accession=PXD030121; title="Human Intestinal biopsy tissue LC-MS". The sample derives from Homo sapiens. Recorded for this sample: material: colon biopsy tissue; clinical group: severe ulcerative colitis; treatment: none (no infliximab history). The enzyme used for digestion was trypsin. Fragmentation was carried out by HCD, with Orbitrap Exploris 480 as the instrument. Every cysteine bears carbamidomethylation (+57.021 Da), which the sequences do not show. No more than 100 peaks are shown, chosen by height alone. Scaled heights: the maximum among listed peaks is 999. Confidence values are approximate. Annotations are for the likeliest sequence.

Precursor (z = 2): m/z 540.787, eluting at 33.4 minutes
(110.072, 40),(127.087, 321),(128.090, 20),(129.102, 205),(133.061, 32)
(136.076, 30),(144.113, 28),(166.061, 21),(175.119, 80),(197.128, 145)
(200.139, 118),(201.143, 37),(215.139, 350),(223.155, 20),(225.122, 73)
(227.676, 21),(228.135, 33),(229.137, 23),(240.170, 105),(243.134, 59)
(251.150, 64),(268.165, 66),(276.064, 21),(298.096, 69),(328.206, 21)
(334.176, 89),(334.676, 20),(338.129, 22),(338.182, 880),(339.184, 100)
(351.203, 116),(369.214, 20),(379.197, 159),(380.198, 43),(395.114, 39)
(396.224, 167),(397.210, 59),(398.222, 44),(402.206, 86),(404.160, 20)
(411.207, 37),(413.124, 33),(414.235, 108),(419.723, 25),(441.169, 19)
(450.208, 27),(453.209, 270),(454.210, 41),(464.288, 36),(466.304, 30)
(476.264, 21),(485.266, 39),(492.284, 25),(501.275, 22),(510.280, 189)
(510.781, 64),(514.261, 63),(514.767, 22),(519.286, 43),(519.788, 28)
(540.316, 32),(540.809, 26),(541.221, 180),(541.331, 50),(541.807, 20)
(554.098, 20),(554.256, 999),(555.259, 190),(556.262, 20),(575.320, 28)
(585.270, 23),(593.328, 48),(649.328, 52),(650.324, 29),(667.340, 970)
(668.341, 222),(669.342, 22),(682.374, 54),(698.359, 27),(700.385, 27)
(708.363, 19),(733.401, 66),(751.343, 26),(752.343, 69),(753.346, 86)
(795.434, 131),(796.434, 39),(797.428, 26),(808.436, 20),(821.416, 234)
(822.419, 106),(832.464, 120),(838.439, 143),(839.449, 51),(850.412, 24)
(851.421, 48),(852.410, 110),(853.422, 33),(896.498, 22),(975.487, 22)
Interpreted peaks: immonium Y (136.076); y1 (175.119); a2 (215.139); b2-H2O (225.122); b2 (243.134); y5^2 (334.176); y5^2 isotope (334.676); y2 (338.182); y2 isotope (339.184); b3-H2O (396.224); b3-NH3 (397.210); y6-NH3^2 (411.207); b3 (414.235); y6^2 (419.723); y3 (453.209); y3 isotope (454.210); y7^2 (476.264); y4 (554.256); y4 isotope (555.259); y4 2nd isotope (556.262); y5-H2O (649.328); y5 (667.340); y5 isotope (668.341); y5 2nd isotope (669.342); y6-NH3 (821.416); y6-NH3 isotope (822.419); y6 (838.439); y6 isotope (839.449)
First choice: ELK[Carbamyl]LTDYR, very likely
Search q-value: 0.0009 | Residues whose order the peaks leave open: none